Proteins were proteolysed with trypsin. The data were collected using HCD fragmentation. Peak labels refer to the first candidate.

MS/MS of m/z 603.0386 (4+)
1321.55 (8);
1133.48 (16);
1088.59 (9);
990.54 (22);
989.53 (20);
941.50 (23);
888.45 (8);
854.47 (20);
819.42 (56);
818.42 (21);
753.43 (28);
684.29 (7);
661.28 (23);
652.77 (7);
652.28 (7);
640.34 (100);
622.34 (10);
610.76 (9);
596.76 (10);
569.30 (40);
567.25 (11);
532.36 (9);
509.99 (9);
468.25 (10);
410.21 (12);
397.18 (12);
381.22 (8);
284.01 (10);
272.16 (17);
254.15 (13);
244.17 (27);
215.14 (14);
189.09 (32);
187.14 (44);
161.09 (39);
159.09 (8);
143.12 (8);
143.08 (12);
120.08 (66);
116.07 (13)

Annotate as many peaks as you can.
640.34 (y6) | 120.08 (imm(F)) | 187.14 (int. TI-CO) | 569.30 (y5) | 161.09 (a2) | 189.09 (b2) | 753.43 (y7) | 244.17 (y2) | 661.28 (b11^2+) | 941.50 (y9) | 854.47 (y8) | 215.14 (int. TI) | 397.18 (int. ATSH) | 622.34 (y6-H2O) | 596.76 (b10^2+) | 468.25 (y4) | 1321.55 (b11) | 159.09 (imm(W)) | 381.22 (y3) | 652.28 (b11-H2O^2+) | 652.77 (b11-NH3^2+)

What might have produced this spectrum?
TSFGRPMWDNEFSTIATSHPK 0.99